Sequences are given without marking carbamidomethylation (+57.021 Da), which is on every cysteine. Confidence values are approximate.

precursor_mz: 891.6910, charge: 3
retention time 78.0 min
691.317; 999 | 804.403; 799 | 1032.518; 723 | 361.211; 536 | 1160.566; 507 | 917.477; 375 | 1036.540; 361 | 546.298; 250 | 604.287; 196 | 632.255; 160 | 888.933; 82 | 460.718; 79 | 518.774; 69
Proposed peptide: EEENADS(+79.97)DDEGELQDLLSQDWR (high)
PTMs: phosphorylation on S7
Formula: C105H158N29O51P
Error: +4.2 ppm
Explained intensity: 70%
Bond coverage: 6 of 21
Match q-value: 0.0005
Order not shown by the fragments: E1-L13, Q19-R22
Identified fragments: {"y4": 604.287, "y5": 691.317, "y6": 804.403, "y7": 917.477, "y8": 1032.518, "y9": 1160.566}

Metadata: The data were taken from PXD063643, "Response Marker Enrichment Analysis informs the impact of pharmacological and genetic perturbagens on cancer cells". The sample was prepared from Homo sapiens. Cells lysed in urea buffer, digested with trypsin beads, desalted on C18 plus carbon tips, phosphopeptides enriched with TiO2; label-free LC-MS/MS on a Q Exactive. Experimental condition: strain: HL-60; material: acute myeloid leukaemia cell line cells; health: acute myeloid leukaemia; treatment: cytarabine; dose: 2 µM; time: 6 h; extract: phosphopeptide enrichment (TiO2). The protein sample was treated with trypsin for digestion. Run on Q Exactive.